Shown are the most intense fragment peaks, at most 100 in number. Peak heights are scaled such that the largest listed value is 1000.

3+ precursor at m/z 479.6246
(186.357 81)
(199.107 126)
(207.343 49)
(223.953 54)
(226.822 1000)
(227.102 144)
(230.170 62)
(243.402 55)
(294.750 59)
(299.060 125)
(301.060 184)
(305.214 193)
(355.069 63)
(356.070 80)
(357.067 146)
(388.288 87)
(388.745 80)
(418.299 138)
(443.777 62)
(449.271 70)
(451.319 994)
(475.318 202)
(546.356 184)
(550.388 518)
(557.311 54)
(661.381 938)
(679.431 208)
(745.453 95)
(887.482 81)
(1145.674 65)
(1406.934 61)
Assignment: (+304.21)-LGADPEVK(+304.21) (99%)
PTMs: a TMTpro tag on the N-terminus and a TMTpro tag on K8; Formula: C52[13C]14H111N11[15N]4O19; Mass error: -0.8 ppm; Explained intensity: 61%; Bonds covered: 7 of 7; Taxon: Bdellovibrio bacteriovorus; Neutral mass: 1435.852 Da; Residues the ladder does not order: none
Fragment matches: 199.107 is int(PE-CO), 227.102 is int(PE), 305.214 is tag ion, 388.745 is y(4)²⁺, 418.299 is b(1), 451.319 is y(1), 475.318 is b(2), 546.356 is b(3), 550.388 is y(2), 661.381 is b(4), 679.431 is y(3), 887.482 is b(6)

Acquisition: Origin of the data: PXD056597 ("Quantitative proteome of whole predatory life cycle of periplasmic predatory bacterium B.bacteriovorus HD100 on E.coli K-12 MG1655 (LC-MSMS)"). The sample material stems from Bdellovibrio bacteriovorus HD100. Conditions of this sample: strain: HD100 and K-12 MG1655; material: cell pellet; genotype: wild type; medium: Ca/HEPES buffer. Enzyme used for proteolysis: trypsin. The instrument was Orbitrap Fusion Lumos.